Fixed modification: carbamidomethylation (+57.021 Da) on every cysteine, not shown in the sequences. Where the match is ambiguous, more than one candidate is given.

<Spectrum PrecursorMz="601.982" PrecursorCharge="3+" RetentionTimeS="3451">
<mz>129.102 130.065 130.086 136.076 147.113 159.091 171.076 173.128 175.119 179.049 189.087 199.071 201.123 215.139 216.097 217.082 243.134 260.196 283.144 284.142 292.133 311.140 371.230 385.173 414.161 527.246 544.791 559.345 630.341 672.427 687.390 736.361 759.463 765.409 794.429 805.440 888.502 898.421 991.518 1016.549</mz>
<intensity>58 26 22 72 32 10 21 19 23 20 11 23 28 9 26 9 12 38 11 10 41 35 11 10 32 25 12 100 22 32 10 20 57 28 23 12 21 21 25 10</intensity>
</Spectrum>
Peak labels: 147.113 (y1 +K) | 260.196 (y2 +L) | 559.345 (y5 +GLE) | 672.427 (y6 +L) | 759.463 (y7 +S) | 888.502 (y8 +E) | 1016.549 (y9 +Q) | 630.341 (y11^2 +DK) | 794.429 (y14^2 +SQL) | 217.082 (b2 +ES) | 129.102 (y1-H2O) | 130.086 (y1-NH3) | 371.230 (y3-H2O) | 199.071 (b2-H2O) | 414.161 (b4-H2O) | 527.246 (b5-H2O) | 898.421 (b8-H2O) | 189.087 (a2) | 173.128 (int(SL-CO)) | 201.123 (int(SL)) | 215.139 (int(LE-CO)) | 216.097 (int(SQ)) | 243.134 (int(LE))
Assignment: ESSQLDKQESLGLELK (confidence 99%)
Share of listed intensity explained: 62%
Protein match: Zinc finger protein 318 (ZNF318, Q5VUA4)
Protein positions: 2141-2156
Measured neutral mass: 1802.924 Da

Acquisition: Sample organism: Homo sapiens. Conditions of this sample: strain: K562; treatment: none (nuclear proteome); extract: nuclear extract, FASP digest; method: label-free, SAX fractionation; fraction: SAX pH 4. For digestion, trypsin was used. Peptides were fragmented with HCD.